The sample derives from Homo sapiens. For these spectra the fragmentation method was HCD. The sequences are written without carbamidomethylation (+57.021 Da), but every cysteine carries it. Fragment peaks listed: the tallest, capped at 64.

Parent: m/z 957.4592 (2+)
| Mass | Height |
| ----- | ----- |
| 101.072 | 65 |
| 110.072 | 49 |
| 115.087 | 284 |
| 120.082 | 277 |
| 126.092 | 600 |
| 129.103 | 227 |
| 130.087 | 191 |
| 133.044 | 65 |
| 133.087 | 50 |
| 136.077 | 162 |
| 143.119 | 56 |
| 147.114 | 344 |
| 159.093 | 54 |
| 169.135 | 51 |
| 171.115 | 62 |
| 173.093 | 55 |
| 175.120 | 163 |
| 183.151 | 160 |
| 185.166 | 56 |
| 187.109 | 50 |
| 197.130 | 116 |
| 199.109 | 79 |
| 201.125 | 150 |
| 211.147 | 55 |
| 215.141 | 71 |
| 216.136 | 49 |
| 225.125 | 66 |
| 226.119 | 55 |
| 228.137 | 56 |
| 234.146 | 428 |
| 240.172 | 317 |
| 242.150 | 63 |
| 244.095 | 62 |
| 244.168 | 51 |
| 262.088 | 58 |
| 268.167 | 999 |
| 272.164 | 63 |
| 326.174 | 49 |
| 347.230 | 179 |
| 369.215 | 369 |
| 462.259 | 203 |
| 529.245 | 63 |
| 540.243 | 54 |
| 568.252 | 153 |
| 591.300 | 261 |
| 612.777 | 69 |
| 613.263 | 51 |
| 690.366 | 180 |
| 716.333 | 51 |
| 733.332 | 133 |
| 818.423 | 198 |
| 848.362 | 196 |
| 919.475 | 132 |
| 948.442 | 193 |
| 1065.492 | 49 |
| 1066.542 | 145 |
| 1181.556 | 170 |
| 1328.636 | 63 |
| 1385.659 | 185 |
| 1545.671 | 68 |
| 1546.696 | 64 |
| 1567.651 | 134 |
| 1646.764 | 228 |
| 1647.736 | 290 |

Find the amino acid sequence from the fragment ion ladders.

The precursor is at m/z 957.4592, its charge is 2+, and its neutral mass is 1912.904 Da.

With water plus a proton (19.018) as the starting point, the y ladder from the C-terminus reads:
y1 147.114: +128.096 = K
y2 234.146: +87.032 = S
y3 347.230: +113.084 = L/I
y4 462.259: +115.029 = D
y5 591.300: +129.041 = E
y6 690.366: +99.066 = V
y? 818.423: +128.057 = a gap, perhaps Q, or A + G
y? 919.475: +101.052 = T
y? 1066.542: +147.067 = F
y? 1181.556: +115.014 = D
y? 1328.636: +147.080 = F
y? 1385.659: +57.023 = G
y? 1545.671: +160.012 = C(+57.02)
Remainder from the last y ion to MH+: 368.24 = an unassigned stretch

b series from the N-terminal end, starting value H+ (1.007):
b? 268.167: +267.160 = an unassigned stretch
b? 369.215: +101.048 = T
b? 529.245: +160.030 = C(+57.02)
b? 733.332: +204.087 = a gap, perhaps F + G
b? 848.362: +115.030 = D

From these steps alone: [gap 267.160]TCGFDFT[gap 128.057]VEDLSK. L = Leu or Ile.

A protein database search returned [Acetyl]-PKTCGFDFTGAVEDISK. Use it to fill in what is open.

[Acetyl]-PK accounts for the 267.160 gap (calc. 267.158).
GA accounts for the 128.057 gap (calc. 128.059).
The peptide's calculated mass is 1912.888 Da.

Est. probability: 0.99
Peak annotations:
ion	m/z
b2+	268.167
y2+	234.146
b3+	369.215
y1+	147.114
a2+	240.172
Imm-F	120.082
y5+	591.300
y15+	1646.764
y1-H2O+	129.103
y4+	462.259
y8+	818.423
b7+	848.362
precursor-H2O++	948.442
y1-NH3+	130.087
y13+	1385.659
y6+	690.366
y3+	347.230
y11+	1181.556
b5-H2O+	568.252
internal IS	201.125
y10+	1066.542
b14+	1567.651
b6+	733.332
y9+	919.475
b11++	612.777
y14+	1545.671
Imm-C(cam)	133.044
b4+	529.245
y12+	1328.636
internal AV	171.115
internal TC	262.088
internal AV-CO	143.119
internal GAV	228.137
y2-H2O+	216.136